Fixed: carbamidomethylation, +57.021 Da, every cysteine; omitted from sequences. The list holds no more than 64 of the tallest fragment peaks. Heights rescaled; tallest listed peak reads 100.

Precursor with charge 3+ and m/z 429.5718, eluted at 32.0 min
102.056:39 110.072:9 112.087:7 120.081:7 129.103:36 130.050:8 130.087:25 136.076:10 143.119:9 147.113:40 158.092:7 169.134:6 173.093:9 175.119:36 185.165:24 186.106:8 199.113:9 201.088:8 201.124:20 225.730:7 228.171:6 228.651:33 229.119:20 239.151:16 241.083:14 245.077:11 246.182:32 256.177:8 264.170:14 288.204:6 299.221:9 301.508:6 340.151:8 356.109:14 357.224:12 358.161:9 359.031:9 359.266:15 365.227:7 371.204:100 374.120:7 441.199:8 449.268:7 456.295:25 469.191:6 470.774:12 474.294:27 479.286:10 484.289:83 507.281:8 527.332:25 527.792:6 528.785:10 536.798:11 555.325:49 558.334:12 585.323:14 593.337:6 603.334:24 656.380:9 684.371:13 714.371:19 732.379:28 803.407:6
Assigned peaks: 147.113 = y1 +K, 246.182 = y2 +V, 359.266 = y3 +L, 474.294 = y4 +D, 603.334 = y5 +E, 732.379 = y6 +E, 256.177 = b2 +VR, 371.204 = b3 +D, 186.106 = b3^2, 484.289 = b4 +L, 555.325 = b5 +A, 684.371 = b6 +E, 129.103 = y1-H2O, 130.087 = y1-NH3, 228.171 = y2-H2O, 585.323 = y5-H2O, 714.371 = y6-H2O, 239.151 = b2-NH3, 456.295 = a4, 527.332 = a5, 173.093 = int(AE-CO), 201.088 = int(AE), 201.124 = int(DL-CO), 229.119 = int(DL), 245.077 = int(ED), 340.151 = int(EDL-H2O), 356.109 = int(EED-H2O), 358.161 = int(EDL), 374.120 = int(EED), 102.056 = immonium E, 112.087 = immonium R-NH3
Peptide call: VRDLAEEDLVK
Probability correct: 99%
PTMs: none
Precursor mass error: +4.5 ppm
Intensity explained: 68%
Order taken from the database: V1-R2

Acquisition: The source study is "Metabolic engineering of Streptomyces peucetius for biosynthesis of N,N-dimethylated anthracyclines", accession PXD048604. The origin of the sample is Streptomyces peucetius subsp. caesius. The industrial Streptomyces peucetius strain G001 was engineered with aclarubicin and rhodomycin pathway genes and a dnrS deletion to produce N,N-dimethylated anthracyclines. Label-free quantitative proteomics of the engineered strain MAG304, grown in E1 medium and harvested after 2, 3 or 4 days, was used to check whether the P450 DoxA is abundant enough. Proteins were digested with trypsin. Instrument used: Q Exactive HF. Fragmentation used: HCD.